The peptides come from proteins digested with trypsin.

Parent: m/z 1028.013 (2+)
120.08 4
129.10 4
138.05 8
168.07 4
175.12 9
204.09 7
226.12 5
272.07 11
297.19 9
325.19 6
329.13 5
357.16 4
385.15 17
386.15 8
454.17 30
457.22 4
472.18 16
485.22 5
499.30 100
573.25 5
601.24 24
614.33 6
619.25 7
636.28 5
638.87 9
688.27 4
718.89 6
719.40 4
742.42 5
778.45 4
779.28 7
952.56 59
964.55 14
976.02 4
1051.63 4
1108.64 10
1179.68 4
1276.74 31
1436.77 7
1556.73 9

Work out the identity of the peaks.
immonium F = 120.08; y_1 = 175.12; int. PAG = 226.12; b_2 = 272.07; int. PNI = 325.19; int. C(cam)PA = 329.13; a_3 = 357.16; b_3 = 385.15; int. C(cam)PAG = 386.15; b_4-H2O = 454.17; b_4 = 472.18; y_4 = 499.30; b_5-H2O = 601.24; y_5 = 614.33; b_5 = 619.25; y_12++ = 638.87; y_13++ = 718.89; y_6 = 742.42; b_6 = 779.28; y_8 = 952.56; y_9 = 1051.63; y_10 = 1108.64; y_11 = 1179.68; y_12 = 1276.74; y_13 = 1436.77; b_14 = 1556.73

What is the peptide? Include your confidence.
(pyro)-QC(cam)LSFC(cam)PAGVPIKDPNIR, secure, 99%